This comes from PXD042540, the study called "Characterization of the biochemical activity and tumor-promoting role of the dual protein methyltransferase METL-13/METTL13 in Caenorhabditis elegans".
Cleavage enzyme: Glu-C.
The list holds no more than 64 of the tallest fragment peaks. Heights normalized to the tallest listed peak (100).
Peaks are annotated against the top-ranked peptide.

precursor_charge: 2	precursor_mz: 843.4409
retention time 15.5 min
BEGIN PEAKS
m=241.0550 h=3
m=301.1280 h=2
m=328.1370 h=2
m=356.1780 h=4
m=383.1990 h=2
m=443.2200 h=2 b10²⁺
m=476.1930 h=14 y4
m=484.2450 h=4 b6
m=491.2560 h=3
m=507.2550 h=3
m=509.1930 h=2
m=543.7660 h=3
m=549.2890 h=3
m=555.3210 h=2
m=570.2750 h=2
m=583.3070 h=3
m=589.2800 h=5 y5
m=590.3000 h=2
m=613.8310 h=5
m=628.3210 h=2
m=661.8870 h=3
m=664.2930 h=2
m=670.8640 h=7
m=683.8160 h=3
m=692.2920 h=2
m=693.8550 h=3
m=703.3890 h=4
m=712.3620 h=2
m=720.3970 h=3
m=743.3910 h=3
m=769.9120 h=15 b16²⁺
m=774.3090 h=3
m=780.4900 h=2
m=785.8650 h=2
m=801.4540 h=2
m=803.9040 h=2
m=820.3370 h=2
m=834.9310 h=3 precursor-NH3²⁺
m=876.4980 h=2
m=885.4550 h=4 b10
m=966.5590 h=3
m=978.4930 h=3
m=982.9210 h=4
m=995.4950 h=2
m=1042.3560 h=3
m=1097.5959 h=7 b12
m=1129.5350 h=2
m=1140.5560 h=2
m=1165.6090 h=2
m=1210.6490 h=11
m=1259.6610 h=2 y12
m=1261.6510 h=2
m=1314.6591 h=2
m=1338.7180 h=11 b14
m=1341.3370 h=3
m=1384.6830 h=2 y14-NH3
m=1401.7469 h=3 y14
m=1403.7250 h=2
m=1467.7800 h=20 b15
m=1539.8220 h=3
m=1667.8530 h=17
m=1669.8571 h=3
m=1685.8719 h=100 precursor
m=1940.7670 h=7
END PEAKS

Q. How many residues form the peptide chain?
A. Length: 17 residues.

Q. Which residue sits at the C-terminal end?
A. Glutamate [E].

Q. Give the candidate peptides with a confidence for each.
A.
1) NAVAAGTDGKVILQEAE (99%)

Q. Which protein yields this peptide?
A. Lupus La protein (ssb-1, O01806), residues 286 to 302.

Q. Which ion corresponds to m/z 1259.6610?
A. m/z 1259.6610 is y12: the last 12 residues (GTDGKVILQEAE), charge 1+.

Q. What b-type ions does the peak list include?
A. b6, b10, b12, b14, b15 and b16.